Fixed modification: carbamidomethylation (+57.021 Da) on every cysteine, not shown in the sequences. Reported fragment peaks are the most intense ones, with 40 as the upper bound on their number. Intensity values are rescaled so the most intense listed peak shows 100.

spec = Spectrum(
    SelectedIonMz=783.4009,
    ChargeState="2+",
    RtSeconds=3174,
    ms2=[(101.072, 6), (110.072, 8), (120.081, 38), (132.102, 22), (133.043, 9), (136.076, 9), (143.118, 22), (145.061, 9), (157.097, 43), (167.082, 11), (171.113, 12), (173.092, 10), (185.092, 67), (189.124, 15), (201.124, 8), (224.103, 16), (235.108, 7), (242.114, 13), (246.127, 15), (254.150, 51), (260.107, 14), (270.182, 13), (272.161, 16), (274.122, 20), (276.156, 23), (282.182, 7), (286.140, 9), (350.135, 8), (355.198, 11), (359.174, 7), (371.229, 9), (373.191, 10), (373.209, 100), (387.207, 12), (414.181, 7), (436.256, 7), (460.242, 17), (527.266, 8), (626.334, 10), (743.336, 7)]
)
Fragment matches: 120.081 (F immonium), 132.102 (y1), 133.043 (C(cam) immonium), 145.061 (int. SG), 157.097 (int. SP-CO), 167.082 (int. SP-H2O), 171.113 (y2-H2O), 173.092 (b2), 185.092 (int. SP), 189.124 (y2), 201.124 (int. TV), 224.103 (int. PSG-H2O), 235.108 (int. FS), 242.114 (int. PSG), 246.127 (int. CL-CO), 254.150 (b3-H2O), 260.107 (int. VC), 272.161 (b3), 274.122 (int. CL), 276.156 (y3), 350.135 (int. SDF), 355.198 (y4-H2O), 359.174 (int. VVC), 371.229 (b4), 373.191 (int. VCL), 373.209 (y4), 387.207 (int. CLI), 460.242 (y5), 626.334 (b6-H2O)
Best match: ATVVCLISDFSPSGL
How sure: secure
Calculated mass: 1564.7807 Da
Bonds covered: 8 of 14
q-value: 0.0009
Order not shown by the fragments: A1-T2, C5-F10

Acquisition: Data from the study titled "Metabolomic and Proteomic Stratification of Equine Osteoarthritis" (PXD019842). Species: Equus caballus. Conditions of this sample: material: synovial fluid; extract: native (no depletion). The proteins had been digested by trypsin. Instrument for these spectra: Q Exactive.